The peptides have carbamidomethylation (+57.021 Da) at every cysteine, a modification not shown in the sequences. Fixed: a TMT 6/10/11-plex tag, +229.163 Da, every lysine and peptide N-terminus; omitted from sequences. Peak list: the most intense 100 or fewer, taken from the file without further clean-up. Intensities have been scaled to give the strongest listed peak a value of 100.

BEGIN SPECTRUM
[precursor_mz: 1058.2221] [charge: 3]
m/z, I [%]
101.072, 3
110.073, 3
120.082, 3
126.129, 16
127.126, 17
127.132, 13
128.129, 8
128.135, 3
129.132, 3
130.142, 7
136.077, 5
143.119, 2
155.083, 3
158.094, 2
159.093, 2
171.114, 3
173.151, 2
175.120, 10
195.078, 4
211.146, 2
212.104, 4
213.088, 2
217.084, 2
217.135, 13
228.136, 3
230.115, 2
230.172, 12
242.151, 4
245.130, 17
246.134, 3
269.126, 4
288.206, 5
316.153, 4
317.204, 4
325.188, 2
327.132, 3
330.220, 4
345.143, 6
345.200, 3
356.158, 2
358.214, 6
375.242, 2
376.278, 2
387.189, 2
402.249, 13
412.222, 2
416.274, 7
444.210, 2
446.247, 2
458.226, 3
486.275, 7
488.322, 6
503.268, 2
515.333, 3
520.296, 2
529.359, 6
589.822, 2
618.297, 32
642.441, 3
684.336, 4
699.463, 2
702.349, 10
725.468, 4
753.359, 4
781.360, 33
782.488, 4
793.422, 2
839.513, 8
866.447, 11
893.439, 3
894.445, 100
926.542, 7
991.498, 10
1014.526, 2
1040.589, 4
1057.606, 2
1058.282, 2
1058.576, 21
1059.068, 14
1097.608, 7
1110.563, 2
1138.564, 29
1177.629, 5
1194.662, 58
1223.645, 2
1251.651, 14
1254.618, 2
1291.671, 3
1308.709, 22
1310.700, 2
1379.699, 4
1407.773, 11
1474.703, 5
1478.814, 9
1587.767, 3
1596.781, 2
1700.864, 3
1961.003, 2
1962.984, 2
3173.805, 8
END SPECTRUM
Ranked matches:
* DTGDYLPFIQTDVAVNPGNSGGPLINLR [0.99]
PTMs: only the fixed ones
Theoretical neutral mass: 3171.6403 Da
Error: +1.3 ppm
Explained intensity: 83%
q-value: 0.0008
Protein: Probable periplasmic serine endoprotease DegP-like (H16_A2560, Q0K8M8)
Protein positions: 209-236
Residues the ladder does not order: T11-V13, P23-L24
Annotation: immonium Q = 101.07; immonium F = 120.08; reporter = 126.13; reporter = 127.13; reporter = 127.13; reporter = 128.13; reporter = 128.14; reporter = 129.13; reporter = 130.14; immonium Y = 136.08; int. VA-CO = 143.12; int. PG = 155.08; y1-NH3 = 158.09; int. VA = 171.11; y1 = 175.12; int. LP = 211.15; int. NP = 212.10; int. TD = 217.08; int. PF-CO = 217.14; int. IN = 228.14; int. QT = 230.12; cleaved tag = 230.17; int. IQ = 242.15; int. PF = 245.13; int. PF iso1 = 246.13; int. NPG = 269.13; y2 = 288.21; int. TDV = 316.15; a1 = 317.20; int. GGPL = 325.19; int. QTD-H2O = 327.13; int. QTD = 345.14; b1 = 345.20; int. PGNS = 356.16; int. LPF = 358.21; int. TDVA = 387.19; y3 = 402.25; int. QTDV = 444.21; b2 = 446.25; int. IQTD = 458.23; int. PFIQ = 486.28; b3 = 503.27; y4 = 515.33; b4 = 618.30; int. PFIQTD = 702.35; y6 = 725.47; a5 = 753.36; b5 = 781.36; y7 = 782.49; y8 = 839.51; a6 = 866.45; b6 = 894.45; y9 = 926.54; b7 = 991.50; y10 = 1040.59; y11 = 1097.61; b8 = 1138.56; y12-NH3 = 1177.63; y12 = 1194.66; b9 = 1251.65; y13-NH3 = 1291.67; y13 = 1308.71; b10 = 1379.70; y14 = 1407.77; y15 = 1478.81; b16-H2O = 1961.00

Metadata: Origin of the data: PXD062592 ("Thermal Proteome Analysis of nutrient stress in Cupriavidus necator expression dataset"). Species of origin: Cupriavidus necator H16. Recorded for this sample: strain: H16; material: cells. Enzyme: trypsin. Measured on Q Exactive. Peaks come from MaxQuant's processed lists, in which most multiply charged fragments are given as 1+.